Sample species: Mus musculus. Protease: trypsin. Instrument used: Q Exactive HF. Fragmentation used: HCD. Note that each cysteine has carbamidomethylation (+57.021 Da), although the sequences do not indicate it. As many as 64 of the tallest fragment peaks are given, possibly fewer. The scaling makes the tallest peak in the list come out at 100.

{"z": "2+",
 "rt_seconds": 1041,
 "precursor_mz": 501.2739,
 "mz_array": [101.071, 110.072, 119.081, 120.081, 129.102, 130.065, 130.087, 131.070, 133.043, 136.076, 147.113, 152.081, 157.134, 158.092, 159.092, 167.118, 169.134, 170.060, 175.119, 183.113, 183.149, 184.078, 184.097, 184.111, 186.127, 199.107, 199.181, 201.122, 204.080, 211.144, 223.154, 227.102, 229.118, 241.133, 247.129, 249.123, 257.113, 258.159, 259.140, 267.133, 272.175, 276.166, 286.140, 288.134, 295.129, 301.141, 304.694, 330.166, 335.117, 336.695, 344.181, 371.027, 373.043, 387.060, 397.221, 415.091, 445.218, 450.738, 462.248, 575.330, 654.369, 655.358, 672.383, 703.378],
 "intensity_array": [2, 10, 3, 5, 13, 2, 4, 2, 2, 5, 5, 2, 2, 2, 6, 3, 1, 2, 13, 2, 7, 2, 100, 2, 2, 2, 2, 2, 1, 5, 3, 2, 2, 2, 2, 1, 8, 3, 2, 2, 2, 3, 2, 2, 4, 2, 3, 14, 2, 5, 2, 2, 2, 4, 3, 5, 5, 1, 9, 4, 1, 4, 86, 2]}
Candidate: TK(succ)PIWTR
Posterior probability: 0.99
Next best: -
Chemical formula: C46H72N12O13; Matched intensity: 39%; Bonds covered: 5 of 6; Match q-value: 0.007; Observed mass: 1000.533 Da; Order taken from the database: T1-K2
Interpreted peaks: 158.09 y(1)-NH3; 159.09 W immonium; 175.12 y(1); 258.16 y(2)-H2O; 259.14 y(2)-NH3; 276.17 y(2); 330.17 b(2); 336.70 y(5)++; 397.22 internal PIW; 445.22 y(3)-NH3; 462.25 y(3); 575.33 y(4); 654.37 y(5)-H2O; 655.36 y(5)-NH3; 672.38 y(5)